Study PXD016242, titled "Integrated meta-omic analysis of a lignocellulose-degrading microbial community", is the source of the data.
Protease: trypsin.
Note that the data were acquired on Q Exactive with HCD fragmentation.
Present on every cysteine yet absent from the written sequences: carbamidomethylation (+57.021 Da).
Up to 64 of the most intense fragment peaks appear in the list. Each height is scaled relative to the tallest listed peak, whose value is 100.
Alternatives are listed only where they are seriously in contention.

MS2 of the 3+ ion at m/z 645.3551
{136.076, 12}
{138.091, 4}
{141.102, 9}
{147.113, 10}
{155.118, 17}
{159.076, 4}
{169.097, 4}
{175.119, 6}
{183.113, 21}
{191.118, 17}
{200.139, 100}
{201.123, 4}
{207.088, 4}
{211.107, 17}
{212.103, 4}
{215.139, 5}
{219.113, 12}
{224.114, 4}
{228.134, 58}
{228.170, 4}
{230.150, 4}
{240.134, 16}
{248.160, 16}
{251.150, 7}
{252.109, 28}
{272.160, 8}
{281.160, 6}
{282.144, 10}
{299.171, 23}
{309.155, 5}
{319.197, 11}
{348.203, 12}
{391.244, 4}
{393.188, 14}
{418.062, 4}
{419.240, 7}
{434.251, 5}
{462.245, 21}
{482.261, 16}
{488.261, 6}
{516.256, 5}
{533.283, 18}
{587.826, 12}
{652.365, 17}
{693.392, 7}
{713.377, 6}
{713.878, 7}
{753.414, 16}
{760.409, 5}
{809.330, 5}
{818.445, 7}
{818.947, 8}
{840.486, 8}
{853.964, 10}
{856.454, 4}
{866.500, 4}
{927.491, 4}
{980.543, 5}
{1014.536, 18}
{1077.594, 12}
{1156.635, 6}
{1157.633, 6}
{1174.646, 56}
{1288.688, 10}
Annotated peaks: 147.113 [y1] | 248.160 [y2] | 319.197 [y3] | 482.261 [y4] | 652.365 [y6] | 753.414 [y7] | 866.500 [y8] | 980.543 [y9] | 1077.594 [y10] | 1174.646 [y11] | 587.826 [y11^2] | 1288.688 [y12] | 713.377 [y13^2] | 818.445 [y15^2] | 853.964 [y16^2] | 228.134 [b2] | 299.171 [b3] | 760.409 [b7] | 230.150 [y2-H2O] | 1156.635 [y11-H2O] | 211.107 [b2-NH3] | 281.160 [b3-H2O] | 282.144 [b3-NH3] | 200.139 [a2] | 141.102 [int(AP-CO)] | 159.076 [int(TG)] | 169.097 [int(AP)] | 212.103 [int(NP)] | 215.139 [int(LT)] | 224.114 [int(HN-CO)] | 251.150 [int(LH)] | 252.109 [int(HN)] | 272.160 [int(LTG)] | 309.155 [int(NPP)] | 348.203 [int(PLH)] | 419.240 [int(APLH)] | 462.245 [int(PLHN)] | 136.076 [imm Y] | 713.878 [y13^2+i] | 818.947 [y15^2+i] | 1157.633 [y11-H2O+i]
Candidate: NLAPLHNPPNLTGIYATK
How sure: confident, 99%
PTMs: none
Chemical formula: C88H140N24O25
Precursor error: +0.7 ppm
Share of listed intensity explained: 74%
Cleavages seen: 14 of 17
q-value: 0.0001
Protein match: Acetate kinase (ackA, B5Y7W0)